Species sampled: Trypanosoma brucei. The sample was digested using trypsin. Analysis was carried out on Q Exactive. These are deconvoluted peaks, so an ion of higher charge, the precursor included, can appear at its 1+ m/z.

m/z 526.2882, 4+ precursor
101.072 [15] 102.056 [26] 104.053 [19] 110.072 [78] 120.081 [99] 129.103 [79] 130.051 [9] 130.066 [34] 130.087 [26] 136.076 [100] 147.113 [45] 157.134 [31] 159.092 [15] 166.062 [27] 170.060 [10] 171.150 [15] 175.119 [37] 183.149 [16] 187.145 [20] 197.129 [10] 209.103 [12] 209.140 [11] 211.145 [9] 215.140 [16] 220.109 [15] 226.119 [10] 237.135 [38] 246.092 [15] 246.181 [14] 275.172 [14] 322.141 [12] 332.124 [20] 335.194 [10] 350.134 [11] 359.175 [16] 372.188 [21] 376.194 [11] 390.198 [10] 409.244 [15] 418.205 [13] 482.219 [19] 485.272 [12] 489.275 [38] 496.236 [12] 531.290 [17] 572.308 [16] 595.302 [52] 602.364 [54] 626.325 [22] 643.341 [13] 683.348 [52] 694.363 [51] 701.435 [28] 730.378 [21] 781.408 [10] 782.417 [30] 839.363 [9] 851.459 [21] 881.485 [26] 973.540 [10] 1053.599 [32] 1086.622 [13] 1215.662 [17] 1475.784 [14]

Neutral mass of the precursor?
2101.124 Da, calculated as (m/z − 1.00728) × 4.

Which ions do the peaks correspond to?
147.11 is y1+ +K; 246.18 is y2+ +V; 409.24 is y3+ +Y; 572.31 is y4+ +Y; 643.34 is y5+ +A; 730.38 is y6+ +S; 1053.60 is y9+ +PIL; 372.19 is b3+ +NKE; 485.27 is b4+ +I; 129.10 is y1-H2O+; 130.09 is y1-NH3+; 626.33 is y5-NH3+; 226.12 is b2-NH3+; 322.14 is internal SAY; 101.07 is imm(Q); 102.06 is imm(E); 110.07 is imm(H); 136.08 is imm(Y)

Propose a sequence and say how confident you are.
1. NKEIEQVAHPILSAYYVK (prob. 99%)